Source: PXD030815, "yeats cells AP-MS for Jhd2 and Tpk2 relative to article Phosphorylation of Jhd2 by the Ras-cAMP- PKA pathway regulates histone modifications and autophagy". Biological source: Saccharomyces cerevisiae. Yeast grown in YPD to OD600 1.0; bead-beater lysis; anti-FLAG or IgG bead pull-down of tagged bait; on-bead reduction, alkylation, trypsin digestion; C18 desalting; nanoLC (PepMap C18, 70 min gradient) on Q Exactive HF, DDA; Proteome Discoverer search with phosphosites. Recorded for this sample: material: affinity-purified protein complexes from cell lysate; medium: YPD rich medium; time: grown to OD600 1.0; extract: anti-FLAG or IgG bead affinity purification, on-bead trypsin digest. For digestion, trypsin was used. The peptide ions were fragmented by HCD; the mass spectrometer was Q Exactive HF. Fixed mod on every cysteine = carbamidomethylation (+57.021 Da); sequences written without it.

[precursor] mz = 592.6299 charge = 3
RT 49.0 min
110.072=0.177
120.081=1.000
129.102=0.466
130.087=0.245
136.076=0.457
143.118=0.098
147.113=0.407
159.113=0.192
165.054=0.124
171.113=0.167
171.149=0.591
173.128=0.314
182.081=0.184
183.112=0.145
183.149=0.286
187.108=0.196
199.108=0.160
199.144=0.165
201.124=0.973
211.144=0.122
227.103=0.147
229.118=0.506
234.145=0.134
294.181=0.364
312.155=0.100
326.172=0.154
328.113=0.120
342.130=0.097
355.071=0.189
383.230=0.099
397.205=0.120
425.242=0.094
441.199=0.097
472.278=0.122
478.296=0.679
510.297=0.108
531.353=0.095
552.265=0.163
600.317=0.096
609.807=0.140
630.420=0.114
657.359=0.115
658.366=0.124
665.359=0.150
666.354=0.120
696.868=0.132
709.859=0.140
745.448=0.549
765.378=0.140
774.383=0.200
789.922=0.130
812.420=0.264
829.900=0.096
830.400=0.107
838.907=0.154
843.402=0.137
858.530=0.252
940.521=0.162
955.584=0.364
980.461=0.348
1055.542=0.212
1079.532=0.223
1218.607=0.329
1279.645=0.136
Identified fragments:
immonium F	120.081
y1-18	129.102
y1-17	130.087
immonium Y	136.076
y1	147.113
a2	201.124
b2	229.118
y2	294.181
y4	552.265
y9^2	609.807
y5	665.359
y10^2	666.354
y11^2	709.859
y12-18^2	765.378
y12^2	774.383
y6	812.420
y13-18^2	829.900
y13-17^2	830.400
y13^2	838.907
y7	940.521
y8	1055.542
y9	1218.607
Best hit: VEESIYDKFIEEFK
ID confidence: 99%
Alternative assignments: none found
Mods: none; Chemical formula: C83H122N16O27; Precursor error: +0.8 ppm; Observed mass: 1774.868 Da; Cleavage: one end was not made by the enzyme; Order not fixed by the main ion series: none